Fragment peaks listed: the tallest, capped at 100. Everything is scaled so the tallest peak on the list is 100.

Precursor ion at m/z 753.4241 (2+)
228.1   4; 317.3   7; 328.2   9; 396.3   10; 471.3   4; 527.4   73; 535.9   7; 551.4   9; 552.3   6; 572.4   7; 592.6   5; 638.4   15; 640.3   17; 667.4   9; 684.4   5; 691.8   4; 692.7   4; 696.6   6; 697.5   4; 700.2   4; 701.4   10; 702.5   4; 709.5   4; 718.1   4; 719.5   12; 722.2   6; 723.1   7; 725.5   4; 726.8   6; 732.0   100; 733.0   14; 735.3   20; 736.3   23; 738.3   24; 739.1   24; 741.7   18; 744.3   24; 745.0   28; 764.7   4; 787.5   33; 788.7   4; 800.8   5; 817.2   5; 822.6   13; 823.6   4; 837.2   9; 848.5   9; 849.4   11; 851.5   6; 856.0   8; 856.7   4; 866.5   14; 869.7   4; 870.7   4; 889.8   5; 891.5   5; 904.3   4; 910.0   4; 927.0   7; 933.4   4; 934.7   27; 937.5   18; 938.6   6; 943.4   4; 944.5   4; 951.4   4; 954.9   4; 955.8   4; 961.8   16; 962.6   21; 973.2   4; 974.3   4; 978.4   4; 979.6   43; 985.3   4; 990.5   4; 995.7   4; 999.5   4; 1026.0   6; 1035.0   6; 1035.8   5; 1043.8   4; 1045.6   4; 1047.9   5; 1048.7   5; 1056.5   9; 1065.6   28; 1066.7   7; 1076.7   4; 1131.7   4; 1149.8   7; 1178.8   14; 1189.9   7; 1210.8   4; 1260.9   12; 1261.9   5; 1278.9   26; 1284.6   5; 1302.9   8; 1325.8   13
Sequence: [+57.0215]-GIENTFFIPILGK (0.85)
Formula: C72H112N16O19; Monoisotopic mass: 1504.8290 Da; Precursor error: +3.1 ppm; Intensity explained: 31%; Bonds covered: 10 of 12; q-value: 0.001; Protein: UDP-N-acetylmuramoyl-tripeptide--D-alanyl-D-alanine ligase (murF, P96613); Organism: Bacillus subtilis; Stretches of unproven order: G1-I2, G12-K13
Fragment ions: 317.3 is y3+, 527.4 is y5+, 787.5 is y7+, 934.7 is y8+, 1149.8 is y10+, 1278.9 is y11+, 228.1 is b2+, 471.3 is b4+, 572.4 is b5+, 719.5 is b6+, 866.5 is b7+, 979.6 is b8+, 1076.7 is b9+, 1302.9 is b11+, 1131.7 is y10-H2O+, 701.4 is b6-H2O+, 848.5 is b7-H2O+, 849.4 is b7-NH3+, 962.6 is b8-NH3+, 788.7 is y7+ isotope

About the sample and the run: The origin of the sample is Bacillus subtilis subsp. subtilis str. 168. For digestion, trypsin was used. Note that fragmentation was by CID. Fragments were measured at unit resolution, so match them within 0.5 m/z.